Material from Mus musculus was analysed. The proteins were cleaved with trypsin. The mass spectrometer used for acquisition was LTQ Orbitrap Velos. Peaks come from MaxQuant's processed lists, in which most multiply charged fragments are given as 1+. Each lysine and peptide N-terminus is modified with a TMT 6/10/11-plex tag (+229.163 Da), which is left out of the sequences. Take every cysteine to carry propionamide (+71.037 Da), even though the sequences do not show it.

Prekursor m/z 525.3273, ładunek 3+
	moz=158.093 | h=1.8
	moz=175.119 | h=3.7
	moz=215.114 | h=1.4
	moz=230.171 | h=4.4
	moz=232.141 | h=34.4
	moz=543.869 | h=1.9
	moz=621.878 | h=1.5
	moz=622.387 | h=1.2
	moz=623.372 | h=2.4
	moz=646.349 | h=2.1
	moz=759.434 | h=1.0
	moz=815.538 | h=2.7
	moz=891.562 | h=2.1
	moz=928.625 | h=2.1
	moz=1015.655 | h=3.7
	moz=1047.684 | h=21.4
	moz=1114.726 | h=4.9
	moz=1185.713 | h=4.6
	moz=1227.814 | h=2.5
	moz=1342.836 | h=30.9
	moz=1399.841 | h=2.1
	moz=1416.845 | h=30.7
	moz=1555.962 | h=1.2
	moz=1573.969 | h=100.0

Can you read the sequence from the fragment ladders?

For precursor m/z 525.3273 and charge 3+: neutral mass 1572.960 Da.

Take water plus a proton (19.018) as the start and read the y series from the C-terminus:
y1 175.119: +156.101 = R
y2 232.141: +57.022 = G
y 646.349: +414.208 = an open gap
y 759.434: +113.085 = L/I
Last y ion to MH+: 814.53 = an open gap

b series | from N-terminus | start H+ (1.007):
b 815.538: +814.531 = an open gap
b 928.625: +113.087 = L/I
b 1015.655: +87.030 = S
b 1114.726: +99.071 = V
b 1227.814: +113.088 = L/I
b 1342.836: +115.022 = D
b 1399.841: +57.005 = G
Gap from the last b ion to MH+ - H2O: 156.12 = R

Combined: [814.531 Da]LSVLDGR. These steps give only the mass of each gap. Any L could be I.

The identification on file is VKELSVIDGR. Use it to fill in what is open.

Gap 814.531 -> [TMT6plex]-VK[TMT6plex]E (814.532)
The whole peptide comes to 1572.960 Da, against 1572.960 measured.

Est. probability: 99%
Ions assigned:
- 158.093: y1-NH3
- 175.119: y1
- 215.114: y2-NH3
- 230.171: tag ion
- 232.141: y2
- 623.372: y9(2+)
- 646.349: y6
- 759.434: y7
- 815.538: b3
- 928.625: b4
- 1015.655: b5
- 1114.726: b6
- 1227.814: b7
- 1342.836: b8
- 1399.841: b9
- 1573.969: p